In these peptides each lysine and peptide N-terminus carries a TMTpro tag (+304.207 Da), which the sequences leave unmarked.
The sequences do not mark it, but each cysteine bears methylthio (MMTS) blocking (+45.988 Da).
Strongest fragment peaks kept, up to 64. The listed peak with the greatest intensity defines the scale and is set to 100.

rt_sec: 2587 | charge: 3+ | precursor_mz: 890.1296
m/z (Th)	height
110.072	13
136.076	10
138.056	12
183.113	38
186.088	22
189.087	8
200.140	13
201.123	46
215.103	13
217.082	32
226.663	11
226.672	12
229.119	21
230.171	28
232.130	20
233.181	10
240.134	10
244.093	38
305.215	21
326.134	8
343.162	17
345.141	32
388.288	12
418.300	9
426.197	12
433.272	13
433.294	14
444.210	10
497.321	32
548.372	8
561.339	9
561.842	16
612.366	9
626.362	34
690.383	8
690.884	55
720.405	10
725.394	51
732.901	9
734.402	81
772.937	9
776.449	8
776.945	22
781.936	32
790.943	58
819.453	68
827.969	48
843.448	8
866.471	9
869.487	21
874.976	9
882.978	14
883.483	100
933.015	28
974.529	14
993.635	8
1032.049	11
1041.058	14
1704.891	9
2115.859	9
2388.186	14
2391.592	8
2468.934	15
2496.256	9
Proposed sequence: QKQEEESLGQVTDQVEVN
Confidence: firm
Formula: C100[13C]14H188N26[15N]4O42
Error: -6.7 ppm
From protein: Caldesmon (CALD1, Q05682)
Organism: Homo sapiens
Specificity: one end was not made by the enzyme
Stretches of unproven order: T12-D13, Q14-E16, V17-N18
Ion assignments: 232.130 (y2) | 433.272 (b1) | 433.294 (b2++) | 993.635 (b3) | 497.321 (b3++) | 561.842 (b4++) | 626.362 (b5++) | 690.884 (b6++) | 734.402 (b7++) | 790.943 (b8++) | 819.453 (b9++) | 883.483 (b10++) | 933.015 (b11++) | 1041.058 (b13++) | 215.103 (y2-NH3) | 343.162 (y3-H2O) | 725.394 (b7-H2O++) | 781.936 (b8-H2O++) | 874.976 (b10-NH3++) | 974.529 (b12-H2O++) | 1032.049 (b13-H2O++) | 183.113 (SL-H2O internal) | 186.088 (GQ internal) | 189.087 (ES-CO internal) | 201.123 (SL internal) | 217.082 (ES internal) | 229.119 (VE internal) | 244.093 (DQ internal) | 345.141 (TDQ internal) | 444.210 (QVTD internal) | 305.215 (intact tag)

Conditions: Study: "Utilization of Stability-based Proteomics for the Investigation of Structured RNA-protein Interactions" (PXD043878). Species: Homo sapiens. The sample: strain: LNCaP; material: nuclear lysate. Proteins were subjected to digestion with trypsin. Fragmentation: HCD; instrument: Orbitrap Exploris 480.